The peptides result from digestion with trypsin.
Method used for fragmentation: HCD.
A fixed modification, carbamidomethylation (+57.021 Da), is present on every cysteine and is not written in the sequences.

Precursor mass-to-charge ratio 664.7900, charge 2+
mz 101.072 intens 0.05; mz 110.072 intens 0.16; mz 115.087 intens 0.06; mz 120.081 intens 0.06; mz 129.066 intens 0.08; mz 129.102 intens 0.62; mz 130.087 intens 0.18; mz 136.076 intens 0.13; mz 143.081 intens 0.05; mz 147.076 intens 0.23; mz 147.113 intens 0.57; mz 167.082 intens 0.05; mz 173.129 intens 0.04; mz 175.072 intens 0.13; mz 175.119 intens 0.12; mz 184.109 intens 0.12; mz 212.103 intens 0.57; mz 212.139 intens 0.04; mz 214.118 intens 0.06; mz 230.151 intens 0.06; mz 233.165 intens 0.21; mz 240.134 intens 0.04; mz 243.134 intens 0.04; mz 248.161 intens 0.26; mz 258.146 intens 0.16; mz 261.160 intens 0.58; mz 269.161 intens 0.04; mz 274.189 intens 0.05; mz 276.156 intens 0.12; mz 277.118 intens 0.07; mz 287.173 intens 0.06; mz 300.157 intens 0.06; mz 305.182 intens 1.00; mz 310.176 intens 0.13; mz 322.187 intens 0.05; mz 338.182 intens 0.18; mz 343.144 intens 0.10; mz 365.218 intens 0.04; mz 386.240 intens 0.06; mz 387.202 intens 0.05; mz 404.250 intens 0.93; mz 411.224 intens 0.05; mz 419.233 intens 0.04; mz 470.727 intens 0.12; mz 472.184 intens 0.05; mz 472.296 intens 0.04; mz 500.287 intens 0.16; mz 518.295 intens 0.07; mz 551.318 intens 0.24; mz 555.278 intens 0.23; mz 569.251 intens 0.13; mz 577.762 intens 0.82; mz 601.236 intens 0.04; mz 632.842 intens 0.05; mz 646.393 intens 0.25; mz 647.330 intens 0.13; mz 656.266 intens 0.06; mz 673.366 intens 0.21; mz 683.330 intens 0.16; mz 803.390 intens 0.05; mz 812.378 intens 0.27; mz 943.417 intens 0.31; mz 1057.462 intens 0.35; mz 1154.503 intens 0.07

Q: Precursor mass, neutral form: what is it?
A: Taking the proton mass 1.00728 off the m/z and then multiplying by 2 gives 1327.565 Da.

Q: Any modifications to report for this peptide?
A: No.

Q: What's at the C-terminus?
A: K, lysine.

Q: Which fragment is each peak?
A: {"Imm-Q": 101.07, "y1-H2O": 129.10, "y1-NH3": 130.09, "Imm-Y": 136.08, "a2": 147.08, "y1": 147.11, "b2": 175.07, "y2": 310.18, "int(PNM)": 343.14, "y3": 411.22, "int(PNME)": 472.18, "y5": 555.28, "y10-NH3^2": 569.25, "y10^2": 577.76, "y6": 683.33, "y7": 812.38, "y8": 943.42, "y9": 1057.46}

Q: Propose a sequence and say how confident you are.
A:
1) SSPNMEQGSTYK	confident, 99%

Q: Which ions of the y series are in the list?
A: y1, y2, y3, y5, y6, y7, y8, y9 and y10.

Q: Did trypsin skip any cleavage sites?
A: Zero.

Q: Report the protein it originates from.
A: Pleckstrin-2 (PLEK2, Q9NYT0), residues 145 to 156.